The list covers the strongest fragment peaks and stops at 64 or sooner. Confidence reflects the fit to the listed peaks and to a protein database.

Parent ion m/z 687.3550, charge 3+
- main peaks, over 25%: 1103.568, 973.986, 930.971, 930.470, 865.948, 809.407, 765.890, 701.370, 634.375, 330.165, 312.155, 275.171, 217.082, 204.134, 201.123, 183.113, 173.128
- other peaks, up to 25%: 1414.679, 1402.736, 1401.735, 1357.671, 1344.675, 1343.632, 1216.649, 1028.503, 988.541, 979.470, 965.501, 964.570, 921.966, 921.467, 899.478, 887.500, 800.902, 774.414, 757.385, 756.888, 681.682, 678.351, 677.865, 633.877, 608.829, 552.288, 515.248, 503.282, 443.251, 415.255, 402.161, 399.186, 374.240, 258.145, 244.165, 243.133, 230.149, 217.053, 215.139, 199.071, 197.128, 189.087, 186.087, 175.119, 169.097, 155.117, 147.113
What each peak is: none made
Candidate: none found
Neutral mass: 2059.043 Da

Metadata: The digestion used trypsin. Note that fragmentation was by HCD.